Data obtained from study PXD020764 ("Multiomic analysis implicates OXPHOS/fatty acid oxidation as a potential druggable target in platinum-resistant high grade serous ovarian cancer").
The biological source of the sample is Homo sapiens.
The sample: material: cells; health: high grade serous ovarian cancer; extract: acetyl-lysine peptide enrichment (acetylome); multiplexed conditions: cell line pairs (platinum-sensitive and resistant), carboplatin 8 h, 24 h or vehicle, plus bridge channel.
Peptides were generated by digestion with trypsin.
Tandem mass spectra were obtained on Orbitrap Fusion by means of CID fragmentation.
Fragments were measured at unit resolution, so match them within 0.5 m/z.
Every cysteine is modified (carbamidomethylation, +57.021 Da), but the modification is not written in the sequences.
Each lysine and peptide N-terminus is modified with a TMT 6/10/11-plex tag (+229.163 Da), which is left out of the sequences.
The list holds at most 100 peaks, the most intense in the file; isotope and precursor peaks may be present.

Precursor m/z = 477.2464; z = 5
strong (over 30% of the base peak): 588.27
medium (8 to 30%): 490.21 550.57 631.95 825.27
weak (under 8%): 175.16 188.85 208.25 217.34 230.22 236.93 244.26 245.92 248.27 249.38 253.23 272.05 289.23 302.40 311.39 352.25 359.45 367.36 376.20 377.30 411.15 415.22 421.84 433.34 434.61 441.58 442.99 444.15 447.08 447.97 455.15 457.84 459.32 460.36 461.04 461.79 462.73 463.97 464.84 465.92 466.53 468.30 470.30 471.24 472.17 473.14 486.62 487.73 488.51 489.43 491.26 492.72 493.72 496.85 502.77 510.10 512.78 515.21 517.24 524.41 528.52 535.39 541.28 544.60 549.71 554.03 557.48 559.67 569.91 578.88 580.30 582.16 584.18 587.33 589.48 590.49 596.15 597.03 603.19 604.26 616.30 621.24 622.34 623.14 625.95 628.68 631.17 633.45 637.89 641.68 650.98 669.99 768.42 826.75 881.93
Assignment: ELMTHHVHTYGLIMGGSNR, 90%
Modifications: only the fixed ones | Formula: C100[13C]4H165N30[15N]O29S2 | Theoretical neutral mass: 2381.1935 Da | Mass error: +0.9 ppm | Bond coverage: 5 of 18 | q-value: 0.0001 | Precursor neutral mass: 2381.196 Da | Residues the ladder does not order: E1-L12, S17-R19
Annotated peaks: 311.39: y6++ | 376.20: y3 | 377.30: y3 M+1 | 433.34: y4 | 490.21: y5 | 491.26: y5 M+1 | 550.57: b12+++ | 588.27: b13+++ | 631.95: b14+++ or y17-H2O+++ | 825.27: b12++